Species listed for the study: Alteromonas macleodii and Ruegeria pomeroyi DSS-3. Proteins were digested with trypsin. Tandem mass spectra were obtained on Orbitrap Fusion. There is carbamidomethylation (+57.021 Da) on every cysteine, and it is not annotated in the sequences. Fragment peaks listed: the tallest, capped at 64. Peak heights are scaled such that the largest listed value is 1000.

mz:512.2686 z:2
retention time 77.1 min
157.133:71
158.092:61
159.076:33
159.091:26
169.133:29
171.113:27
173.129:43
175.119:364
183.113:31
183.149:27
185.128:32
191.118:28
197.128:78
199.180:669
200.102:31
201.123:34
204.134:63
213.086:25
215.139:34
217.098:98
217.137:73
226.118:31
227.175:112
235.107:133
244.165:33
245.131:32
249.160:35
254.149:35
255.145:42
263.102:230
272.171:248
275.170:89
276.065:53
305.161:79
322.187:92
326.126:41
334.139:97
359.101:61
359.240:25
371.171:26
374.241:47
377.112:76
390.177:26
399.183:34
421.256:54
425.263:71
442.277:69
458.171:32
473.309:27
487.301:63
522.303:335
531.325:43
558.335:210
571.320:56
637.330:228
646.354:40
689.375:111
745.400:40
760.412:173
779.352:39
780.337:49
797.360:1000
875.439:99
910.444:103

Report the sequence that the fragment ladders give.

With m/z 512.2686 and charge 2+, the precursor has a neutral mass of 1022.523 Da.

y ions read from the C-terminal end; the starting point is water plus a proton (19.018):
y1 175.119: +156.101 = R
y2 322.187: +147.068 = F
y3 421.256: +99.069 = V
y4 522.303: +101.047 = T
y5 637.330: +115.027 = D
y6 797.360: +160.030 = C(+57.02)
y7 910.444: +113.084 = L/I
Delta (MH+ - last y): 113.09 = L/I

The peptide comes out as LICDTVFR, calculated mass 1022.522 Da. The mass differences alone cannot distinguish L from I.

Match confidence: confident, 99%
Explained peaks: y_1 = 175.12, y_2 = 322.19, y_3 = 421.26, y_4 = 522.30, y_5 = 637.33, y_6 = 797.36, y_6++ = 399.18, y_7 = 910.44, b_2 = 227.18, y_1-NH3 = 158.09, y_2-NH3 = 305.16, y_6-H2O = 779.35, y_6-NH3 = 780.34, y_6-H2O++ = 390.18, a_2 = 199.18, internal-TV-CO = 173.13, internal-TV-H2O = 183.11, internal-TV = 201.12, internal-CD = 276.07, internal-CDT-H2O = 359.10, internal-CDT = 377.11